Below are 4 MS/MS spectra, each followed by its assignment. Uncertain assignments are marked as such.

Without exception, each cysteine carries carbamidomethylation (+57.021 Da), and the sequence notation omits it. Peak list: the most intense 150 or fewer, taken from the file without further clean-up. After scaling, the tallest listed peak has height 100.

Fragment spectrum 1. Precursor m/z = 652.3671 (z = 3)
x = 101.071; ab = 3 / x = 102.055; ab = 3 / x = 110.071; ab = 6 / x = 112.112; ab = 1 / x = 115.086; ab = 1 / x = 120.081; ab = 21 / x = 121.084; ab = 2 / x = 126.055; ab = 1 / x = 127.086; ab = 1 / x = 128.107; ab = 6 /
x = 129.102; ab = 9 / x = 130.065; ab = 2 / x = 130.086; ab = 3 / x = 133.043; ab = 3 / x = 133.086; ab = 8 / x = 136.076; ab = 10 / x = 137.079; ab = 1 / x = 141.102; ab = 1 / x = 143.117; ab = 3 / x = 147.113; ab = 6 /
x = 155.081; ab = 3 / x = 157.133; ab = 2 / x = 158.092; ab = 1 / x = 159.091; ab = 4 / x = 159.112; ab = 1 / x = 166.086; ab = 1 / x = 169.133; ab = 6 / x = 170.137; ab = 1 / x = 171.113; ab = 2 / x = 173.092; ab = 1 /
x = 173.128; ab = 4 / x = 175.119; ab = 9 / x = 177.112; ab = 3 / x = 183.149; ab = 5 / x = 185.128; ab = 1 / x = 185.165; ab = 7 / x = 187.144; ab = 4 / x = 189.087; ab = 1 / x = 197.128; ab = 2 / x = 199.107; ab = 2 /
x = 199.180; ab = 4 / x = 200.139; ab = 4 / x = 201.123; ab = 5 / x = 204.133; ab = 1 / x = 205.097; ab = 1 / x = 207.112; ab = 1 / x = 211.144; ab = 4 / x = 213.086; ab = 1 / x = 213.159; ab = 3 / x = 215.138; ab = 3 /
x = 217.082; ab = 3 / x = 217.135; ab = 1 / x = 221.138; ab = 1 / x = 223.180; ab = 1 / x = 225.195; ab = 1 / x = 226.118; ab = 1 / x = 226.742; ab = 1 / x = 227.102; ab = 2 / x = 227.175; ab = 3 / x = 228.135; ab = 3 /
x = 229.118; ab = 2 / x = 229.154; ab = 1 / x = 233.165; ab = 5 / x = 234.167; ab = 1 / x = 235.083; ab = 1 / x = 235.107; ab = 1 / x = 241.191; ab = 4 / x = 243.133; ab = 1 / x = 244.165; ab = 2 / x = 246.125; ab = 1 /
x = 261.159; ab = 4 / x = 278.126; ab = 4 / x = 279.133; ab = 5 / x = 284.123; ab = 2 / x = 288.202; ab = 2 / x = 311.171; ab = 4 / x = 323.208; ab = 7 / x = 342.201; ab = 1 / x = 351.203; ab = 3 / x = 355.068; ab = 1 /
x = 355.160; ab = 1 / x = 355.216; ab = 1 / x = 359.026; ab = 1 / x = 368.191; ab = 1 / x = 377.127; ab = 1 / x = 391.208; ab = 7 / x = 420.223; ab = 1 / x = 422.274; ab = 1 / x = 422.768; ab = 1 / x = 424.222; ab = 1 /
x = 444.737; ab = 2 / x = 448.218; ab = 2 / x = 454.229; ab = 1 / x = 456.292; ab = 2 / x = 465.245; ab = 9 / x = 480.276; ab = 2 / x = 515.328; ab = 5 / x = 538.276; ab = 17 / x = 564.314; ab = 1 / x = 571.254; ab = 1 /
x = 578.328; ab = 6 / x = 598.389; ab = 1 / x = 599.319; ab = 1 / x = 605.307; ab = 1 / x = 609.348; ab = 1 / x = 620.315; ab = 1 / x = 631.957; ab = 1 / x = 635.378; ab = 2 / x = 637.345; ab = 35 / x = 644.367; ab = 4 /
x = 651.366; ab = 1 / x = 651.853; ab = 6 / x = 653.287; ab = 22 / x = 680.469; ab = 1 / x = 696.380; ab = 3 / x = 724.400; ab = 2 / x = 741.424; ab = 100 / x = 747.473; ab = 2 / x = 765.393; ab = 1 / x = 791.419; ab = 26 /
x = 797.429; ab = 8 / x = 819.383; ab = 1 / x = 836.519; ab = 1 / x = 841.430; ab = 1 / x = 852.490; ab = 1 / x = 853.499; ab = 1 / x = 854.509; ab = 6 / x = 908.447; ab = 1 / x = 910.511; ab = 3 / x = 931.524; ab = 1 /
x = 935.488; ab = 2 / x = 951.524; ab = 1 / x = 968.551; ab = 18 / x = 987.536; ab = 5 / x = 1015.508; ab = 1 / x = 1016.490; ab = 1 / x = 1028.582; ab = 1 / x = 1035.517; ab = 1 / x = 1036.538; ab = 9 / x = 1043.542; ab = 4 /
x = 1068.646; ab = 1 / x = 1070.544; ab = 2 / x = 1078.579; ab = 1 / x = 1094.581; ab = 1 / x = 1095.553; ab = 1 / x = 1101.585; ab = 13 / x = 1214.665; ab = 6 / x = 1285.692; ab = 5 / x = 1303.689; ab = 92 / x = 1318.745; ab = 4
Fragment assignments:
175.119,y1
288.202,y2
515.328,y4
644.367,y5
741.424,y6
854.509,y7
968.551,y8
1318.745,y12
278.126,b2
391.208,b3
538.276,b4
637.345,b5
791.419,b7
444.737,b8++
987.536,b9
1101.585,b10
1214.665,b11
158.092,y1-NH3
724.400,y6-NH3
951.524,y8-NH3
620.315,b5-NH3
599.319,b11-NH3++
609.348,a5
127.086,int PG-CO
155.081,int PG
169.133,int VP-CO
183.149,int IP-CO
185.165,int VL-CO
197.128,int VP
199.107,int PE-CO
200.139,int NI-CO
211.144,int IP
213.159,int VL
227.102,int PE
228.135,int NI
233.165,int LF-CO
261.159,int LF
311.171,int PVN
351.203,int VPGP
355.160,int PEQ
368.191,int GPVN
454.229,int NIPE
465.245,int PGPVN
578.328,int PGPVNI
101.071,imm Q
102.055,imm E
110.071,imm H
120.081,imm F
121.084,imm F isotope
170.137,int VP-CO isotope
234.167,int LF-CO isotope
Match: (+26)-NHLFVPGPVNIPEQVLR
Posterior probability: 0.90

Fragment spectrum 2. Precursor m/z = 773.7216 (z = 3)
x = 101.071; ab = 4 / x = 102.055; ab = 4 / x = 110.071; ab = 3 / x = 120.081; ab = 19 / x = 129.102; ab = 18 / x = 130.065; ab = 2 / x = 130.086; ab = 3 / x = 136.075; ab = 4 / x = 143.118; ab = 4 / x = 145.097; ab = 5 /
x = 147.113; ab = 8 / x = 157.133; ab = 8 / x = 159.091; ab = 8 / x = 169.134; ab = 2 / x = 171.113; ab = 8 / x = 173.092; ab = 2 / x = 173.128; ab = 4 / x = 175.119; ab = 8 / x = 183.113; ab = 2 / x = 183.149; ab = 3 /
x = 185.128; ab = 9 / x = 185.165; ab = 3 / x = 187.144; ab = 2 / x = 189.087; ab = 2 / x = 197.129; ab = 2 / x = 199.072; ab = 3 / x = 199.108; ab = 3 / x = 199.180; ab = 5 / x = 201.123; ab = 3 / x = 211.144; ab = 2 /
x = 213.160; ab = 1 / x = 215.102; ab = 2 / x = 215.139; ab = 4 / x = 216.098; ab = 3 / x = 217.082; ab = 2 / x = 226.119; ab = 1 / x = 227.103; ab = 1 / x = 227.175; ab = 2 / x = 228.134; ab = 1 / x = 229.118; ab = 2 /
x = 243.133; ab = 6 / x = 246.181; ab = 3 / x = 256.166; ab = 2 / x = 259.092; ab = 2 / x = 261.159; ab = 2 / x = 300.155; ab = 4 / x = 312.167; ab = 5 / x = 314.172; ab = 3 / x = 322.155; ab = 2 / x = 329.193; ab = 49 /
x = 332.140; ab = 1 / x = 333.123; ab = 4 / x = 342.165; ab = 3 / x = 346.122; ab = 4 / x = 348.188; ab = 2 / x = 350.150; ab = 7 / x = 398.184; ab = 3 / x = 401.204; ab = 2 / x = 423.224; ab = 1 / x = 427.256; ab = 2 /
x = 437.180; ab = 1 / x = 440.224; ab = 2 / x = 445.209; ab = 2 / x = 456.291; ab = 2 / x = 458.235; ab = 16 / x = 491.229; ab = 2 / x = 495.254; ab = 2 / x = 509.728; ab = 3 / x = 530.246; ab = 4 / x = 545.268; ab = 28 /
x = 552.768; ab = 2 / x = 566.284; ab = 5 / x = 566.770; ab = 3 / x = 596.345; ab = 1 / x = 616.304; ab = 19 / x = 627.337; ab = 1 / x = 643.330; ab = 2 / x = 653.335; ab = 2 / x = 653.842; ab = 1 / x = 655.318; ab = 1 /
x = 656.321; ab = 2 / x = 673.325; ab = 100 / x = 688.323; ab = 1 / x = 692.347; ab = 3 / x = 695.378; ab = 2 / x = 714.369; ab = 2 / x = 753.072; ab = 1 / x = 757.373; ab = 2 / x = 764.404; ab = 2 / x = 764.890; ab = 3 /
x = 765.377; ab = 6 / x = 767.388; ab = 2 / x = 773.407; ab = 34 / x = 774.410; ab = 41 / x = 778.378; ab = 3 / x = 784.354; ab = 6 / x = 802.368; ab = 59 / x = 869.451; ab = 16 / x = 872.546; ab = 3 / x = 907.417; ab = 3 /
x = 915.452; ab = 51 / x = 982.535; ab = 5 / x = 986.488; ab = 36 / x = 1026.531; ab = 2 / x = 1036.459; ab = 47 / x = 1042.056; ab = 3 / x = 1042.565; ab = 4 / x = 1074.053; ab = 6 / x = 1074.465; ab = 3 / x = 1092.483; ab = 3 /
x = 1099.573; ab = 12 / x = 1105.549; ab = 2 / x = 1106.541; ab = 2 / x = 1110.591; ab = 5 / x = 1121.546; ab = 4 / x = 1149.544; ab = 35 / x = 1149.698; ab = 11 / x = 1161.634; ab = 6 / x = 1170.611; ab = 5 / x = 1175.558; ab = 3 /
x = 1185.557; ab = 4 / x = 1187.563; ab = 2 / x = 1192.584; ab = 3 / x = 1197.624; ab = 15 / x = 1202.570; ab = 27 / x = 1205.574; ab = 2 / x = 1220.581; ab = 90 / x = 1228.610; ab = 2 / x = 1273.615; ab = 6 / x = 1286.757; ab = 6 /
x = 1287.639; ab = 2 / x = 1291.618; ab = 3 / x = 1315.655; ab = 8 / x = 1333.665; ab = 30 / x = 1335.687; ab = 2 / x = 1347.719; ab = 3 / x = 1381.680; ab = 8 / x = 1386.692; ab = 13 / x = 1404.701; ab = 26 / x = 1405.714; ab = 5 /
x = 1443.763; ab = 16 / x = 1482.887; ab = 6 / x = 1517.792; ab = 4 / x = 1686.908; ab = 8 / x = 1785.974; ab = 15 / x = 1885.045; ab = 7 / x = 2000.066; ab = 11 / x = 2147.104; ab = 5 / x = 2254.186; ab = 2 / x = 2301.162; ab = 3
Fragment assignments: nothing assigned
Match: not identified

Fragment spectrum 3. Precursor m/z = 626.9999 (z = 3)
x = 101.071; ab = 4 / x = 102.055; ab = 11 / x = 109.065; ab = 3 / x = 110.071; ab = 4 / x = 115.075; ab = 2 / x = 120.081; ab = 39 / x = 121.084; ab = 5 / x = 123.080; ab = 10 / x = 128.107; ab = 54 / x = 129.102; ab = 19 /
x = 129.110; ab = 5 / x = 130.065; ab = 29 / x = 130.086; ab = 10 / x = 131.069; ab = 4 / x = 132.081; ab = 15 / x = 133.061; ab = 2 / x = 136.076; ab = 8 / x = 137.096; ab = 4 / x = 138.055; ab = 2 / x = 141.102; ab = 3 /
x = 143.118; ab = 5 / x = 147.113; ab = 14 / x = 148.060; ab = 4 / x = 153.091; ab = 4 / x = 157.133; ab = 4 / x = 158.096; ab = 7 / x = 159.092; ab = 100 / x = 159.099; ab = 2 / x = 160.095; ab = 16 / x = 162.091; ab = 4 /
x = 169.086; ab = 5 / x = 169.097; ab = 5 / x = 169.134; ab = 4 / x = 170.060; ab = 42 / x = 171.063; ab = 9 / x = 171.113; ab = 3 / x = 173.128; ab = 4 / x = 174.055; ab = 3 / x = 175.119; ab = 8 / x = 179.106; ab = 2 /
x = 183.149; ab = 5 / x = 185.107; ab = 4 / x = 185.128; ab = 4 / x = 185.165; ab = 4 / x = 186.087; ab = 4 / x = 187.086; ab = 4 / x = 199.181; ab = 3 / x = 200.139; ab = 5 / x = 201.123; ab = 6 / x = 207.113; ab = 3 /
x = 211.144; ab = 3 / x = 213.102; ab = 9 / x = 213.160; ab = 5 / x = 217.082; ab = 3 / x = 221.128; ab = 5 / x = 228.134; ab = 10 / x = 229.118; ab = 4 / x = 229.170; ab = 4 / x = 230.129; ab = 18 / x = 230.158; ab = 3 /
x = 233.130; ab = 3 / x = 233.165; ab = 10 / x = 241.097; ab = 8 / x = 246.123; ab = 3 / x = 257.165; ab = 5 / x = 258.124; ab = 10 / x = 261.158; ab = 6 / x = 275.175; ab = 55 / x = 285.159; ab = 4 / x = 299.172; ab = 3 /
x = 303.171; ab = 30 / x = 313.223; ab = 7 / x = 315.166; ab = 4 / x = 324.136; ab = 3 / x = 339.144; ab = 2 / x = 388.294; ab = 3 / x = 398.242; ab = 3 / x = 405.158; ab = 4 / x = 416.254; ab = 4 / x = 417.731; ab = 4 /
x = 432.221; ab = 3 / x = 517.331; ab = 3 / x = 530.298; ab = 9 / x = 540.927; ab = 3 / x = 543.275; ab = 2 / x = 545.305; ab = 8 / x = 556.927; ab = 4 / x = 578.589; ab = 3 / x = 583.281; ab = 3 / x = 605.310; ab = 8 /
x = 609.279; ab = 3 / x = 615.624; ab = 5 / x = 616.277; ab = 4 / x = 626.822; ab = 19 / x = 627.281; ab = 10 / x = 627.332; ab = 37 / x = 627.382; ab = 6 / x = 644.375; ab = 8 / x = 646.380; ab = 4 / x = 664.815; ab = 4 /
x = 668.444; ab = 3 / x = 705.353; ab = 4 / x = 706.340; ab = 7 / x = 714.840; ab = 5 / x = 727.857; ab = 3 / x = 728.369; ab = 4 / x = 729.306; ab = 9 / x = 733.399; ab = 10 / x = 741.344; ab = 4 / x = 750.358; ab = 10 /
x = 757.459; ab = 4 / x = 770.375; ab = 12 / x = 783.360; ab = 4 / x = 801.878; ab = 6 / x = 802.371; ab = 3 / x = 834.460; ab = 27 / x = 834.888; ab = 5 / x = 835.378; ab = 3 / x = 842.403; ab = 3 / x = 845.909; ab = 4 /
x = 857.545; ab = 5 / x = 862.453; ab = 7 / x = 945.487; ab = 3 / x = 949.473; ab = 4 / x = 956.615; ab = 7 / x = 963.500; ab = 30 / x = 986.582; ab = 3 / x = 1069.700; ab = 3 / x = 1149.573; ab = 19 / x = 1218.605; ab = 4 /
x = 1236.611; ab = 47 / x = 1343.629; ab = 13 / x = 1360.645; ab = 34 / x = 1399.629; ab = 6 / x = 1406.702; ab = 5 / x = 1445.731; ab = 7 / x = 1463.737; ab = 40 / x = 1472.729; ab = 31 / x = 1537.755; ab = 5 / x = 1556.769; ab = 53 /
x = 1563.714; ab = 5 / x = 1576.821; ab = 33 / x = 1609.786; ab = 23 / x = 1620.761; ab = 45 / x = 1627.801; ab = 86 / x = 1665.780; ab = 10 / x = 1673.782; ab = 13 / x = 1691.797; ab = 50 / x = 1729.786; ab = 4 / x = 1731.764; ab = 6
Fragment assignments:
147.113,y1
388.294,y3
517.331,y4
646.380,y5
834.460,y7
417.731,y7++
963.500,y8
1149.573,y9
1236.611,y10
1406.702,y12
1463.737,y13
1576.821,y14
862.453,y15++
303.171,b2
416.254,b3
530.298,b5
129.102,y1-H2O
130.086,y1-NH3
945.487,y8-H2O
1218.605,y10-H2O
1445.731,y13-H2O
285.159,b2-H2O
398.242,b3-H2O
801.878,b14-NH3++
128.107,a1
275.175,a2
228.134,int IGG
315.166,int GGIS
102.055,imm E
120.081,imm F
159.092,imm W
121.084,imm F isotope
129.110,a1 isotope
160.095,imm W isotope
Match: (ac)-LFIGGISWETSEEKLK
Posterior probability: 0.85
Close rivals: other (0.15)

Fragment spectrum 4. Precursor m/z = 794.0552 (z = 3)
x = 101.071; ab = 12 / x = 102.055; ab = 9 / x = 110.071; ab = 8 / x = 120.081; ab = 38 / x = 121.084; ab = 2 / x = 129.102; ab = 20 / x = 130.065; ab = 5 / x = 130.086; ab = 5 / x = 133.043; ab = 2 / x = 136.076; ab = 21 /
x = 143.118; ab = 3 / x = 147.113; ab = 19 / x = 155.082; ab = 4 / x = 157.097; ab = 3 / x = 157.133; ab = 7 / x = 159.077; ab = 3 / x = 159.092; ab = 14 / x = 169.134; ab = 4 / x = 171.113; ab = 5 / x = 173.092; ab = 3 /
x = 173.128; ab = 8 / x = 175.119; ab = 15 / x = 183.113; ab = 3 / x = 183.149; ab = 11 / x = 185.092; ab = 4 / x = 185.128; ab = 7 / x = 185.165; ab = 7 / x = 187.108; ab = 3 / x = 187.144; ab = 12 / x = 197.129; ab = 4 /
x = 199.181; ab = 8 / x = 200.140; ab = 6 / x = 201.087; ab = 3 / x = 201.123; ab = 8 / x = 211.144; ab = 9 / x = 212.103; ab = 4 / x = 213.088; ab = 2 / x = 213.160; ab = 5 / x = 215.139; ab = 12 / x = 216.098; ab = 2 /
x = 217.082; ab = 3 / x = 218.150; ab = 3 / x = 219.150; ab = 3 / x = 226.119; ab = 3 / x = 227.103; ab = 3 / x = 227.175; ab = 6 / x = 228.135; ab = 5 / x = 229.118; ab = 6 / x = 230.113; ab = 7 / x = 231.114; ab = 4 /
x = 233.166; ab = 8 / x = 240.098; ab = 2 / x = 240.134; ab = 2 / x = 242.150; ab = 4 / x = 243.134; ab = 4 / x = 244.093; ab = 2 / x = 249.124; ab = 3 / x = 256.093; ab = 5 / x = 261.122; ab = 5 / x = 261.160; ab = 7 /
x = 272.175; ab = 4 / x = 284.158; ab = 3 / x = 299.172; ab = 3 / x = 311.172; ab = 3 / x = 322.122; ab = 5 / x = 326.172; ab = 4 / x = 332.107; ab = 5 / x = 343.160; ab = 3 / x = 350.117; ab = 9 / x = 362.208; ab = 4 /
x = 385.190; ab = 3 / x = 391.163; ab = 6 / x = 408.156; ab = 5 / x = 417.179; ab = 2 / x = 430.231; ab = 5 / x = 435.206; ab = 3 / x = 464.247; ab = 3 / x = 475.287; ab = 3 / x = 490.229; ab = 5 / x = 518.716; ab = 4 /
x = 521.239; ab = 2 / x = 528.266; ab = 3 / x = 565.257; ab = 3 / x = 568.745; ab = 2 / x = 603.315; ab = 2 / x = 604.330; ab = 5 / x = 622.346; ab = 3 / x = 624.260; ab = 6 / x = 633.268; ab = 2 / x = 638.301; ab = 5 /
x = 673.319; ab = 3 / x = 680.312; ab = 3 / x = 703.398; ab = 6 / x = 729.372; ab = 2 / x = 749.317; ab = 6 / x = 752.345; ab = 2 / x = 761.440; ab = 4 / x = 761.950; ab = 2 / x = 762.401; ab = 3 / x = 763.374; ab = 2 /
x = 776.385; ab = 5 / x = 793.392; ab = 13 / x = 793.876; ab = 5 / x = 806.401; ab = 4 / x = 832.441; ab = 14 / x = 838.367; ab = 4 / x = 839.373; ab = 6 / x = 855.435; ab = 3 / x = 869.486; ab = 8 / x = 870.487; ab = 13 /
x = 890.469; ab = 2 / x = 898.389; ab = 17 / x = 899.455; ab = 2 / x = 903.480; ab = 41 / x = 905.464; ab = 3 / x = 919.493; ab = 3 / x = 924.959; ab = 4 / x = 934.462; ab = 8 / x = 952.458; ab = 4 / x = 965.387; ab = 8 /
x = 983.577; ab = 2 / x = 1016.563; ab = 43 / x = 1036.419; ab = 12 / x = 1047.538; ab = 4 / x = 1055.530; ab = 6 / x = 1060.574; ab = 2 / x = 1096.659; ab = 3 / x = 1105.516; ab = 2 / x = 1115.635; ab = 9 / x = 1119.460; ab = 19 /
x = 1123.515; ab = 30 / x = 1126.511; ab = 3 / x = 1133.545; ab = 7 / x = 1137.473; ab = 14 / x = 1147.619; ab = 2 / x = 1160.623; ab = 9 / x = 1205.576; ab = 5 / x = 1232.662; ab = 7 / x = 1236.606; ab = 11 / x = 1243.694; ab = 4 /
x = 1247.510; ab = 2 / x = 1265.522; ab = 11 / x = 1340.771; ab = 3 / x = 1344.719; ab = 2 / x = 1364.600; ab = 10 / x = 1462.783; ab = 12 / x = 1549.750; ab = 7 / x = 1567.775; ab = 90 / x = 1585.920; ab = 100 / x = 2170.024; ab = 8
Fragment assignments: nothing assigned
Match: none found

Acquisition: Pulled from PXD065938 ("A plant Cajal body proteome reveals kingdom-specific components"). Species sampled: Nicotiana benthamiana. Peptides were generated by digestion with trypsin. Where isotope peaks gave a fragment's charge, it was converted to its singly charged m/z.